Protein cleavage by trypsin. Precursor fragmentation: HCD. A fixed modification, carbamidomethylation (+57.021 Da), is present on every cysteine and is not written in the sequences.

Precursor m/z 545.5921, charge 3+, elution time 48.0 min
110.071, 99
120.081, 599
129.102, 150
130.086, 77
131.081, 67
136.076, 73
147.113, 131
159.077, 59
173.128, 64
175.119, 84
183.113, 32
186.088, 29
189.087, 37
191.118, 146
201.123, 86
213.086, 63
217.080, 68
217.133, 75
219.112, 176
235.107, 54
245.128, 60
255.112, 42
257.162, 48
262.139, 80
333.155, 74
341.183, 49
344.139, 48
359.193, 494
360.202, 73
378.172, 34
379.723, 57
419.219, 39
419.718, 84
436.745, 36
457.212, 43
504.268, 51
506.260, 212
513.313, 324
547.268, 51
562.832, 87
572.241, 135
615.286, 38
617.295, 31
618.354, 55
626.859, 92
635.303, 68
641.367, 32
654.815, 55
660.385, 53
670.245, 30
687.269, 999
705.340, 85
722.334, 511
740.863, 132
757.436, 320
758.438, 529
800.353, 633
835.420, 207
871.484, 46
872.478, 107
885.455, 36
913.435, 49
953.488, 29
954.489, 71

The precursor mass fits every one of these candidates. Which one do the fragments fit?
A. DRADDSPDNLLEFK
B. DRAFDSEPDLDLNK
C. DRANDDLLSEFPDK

Final answer: C, DRANDDLLSEFPDK. Ion matches (b and y): 1 for A, 3 for B and 13 for C.

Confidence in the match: confident
Peaks accounted for: y1+ +K at 147.113, y2+ +D at 262.139, y3+ +P at 359.193, y4+ +F at 506.260, y5+ +E at 635.303, y6+ +S at 722.334, y7+ +L at 835.420, b4+ at 457.212, b5+ +D at 572.241, b6+ +D at 687.269, b6++ at 344.139, b7+ +L at 800.353, b8+ +L at 913.435, y1-H2O+ at 129.102, y1-NH3+ at 130.086, y3-H2O+ at 341.183, y5-H2O+ at 617.295, b6-NH3+ at 670.245, internal LS-CO at 173.128, internal LS-H2O at 183.113, internal AN at 186.088, internal SE-CO at 189.087, internal LS at 201.123, internal PD at 213.086, internal SE at 217.080, internal FP-CO at 217.133, internal FP at 245.128, Imm-F at 120.081
Probable co-eluting peptide: FANPFPAAVR [z=2] - y1+ at 175.119, b2+ at 219.112, b3+ at 333.155, y5+ at 513.313, y6+ at 660.385, y7+ at 757.436